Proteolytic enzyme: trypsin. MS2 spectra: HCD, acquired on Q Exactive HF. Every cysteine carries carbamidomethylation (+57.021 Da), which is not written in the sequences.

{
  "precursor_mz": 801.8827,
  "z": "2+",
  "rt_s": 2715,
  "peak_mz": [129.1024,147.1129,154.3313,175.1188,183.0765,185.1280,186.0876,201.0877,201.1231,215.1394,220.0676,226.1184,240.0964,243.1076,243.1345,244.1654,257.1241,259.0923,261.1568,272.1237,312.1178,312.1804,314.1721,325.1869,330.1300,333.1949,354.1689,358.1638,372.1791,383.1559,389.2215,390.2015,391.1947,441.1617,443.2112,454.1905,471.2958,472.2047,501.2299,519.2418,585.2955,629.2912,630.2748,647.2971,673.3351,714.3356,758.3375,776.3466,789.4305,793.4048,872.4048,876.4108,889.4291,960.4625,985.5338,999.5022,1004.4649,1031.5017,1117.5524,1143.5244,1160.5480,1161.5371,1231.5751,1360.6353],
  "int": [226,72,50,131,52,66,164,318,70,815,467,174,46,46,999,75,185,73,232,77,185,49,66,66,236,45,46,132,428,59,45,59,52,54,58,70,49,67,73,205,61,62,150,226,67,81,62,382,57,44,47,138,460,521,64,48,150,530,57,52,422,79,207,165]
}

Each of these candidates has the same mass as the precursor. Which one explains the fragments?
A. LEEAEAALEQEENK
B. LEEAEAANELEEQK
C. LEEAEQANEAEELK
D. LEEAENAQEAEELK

Result: A, LEEAEAALEQEENK. Number of matched b and y ions: 16 for A, 11 for B, 8 for C and 8 for D.

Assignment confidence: confident, 99%
Peak identities: 129.1024 (y1-H2O), 147.1129 (y1), 183.0765 (internal-EA-H2O), 185.1280 (internal-AL), 201.0877 (internal-EA), 215.1394 (a2), 243.1345 (b2), 259.0923 (internal-EE), 261.1568 (y2), 272.1237 (internal-AEA), 312.1178 (internal-EEA-H2O), 314.1721 (internal-ALE), 330.1300 (internal-EEA), 354.1689 (b3-H2O), 372.1791 (b3), 390.2015 (y3), 443.2112 (b4), 501.2299 (y4-H2O), 519.2418 (y4), 629.2912 (y5-H2O), 630.2748 (y5-NH3), 647.2971 (y5), 714.3356 (b7), 758.3375 (y6-H2O), 776.3466 (y6), 872.4048 (y7-NH3), 889.4291 (y7), 960.4625 (y8), 1031.5017 (y9), 1143.5244 (y10-NH3), 1160.5480 (y10), 1231.5751 (y11), 1360.6353 (y12)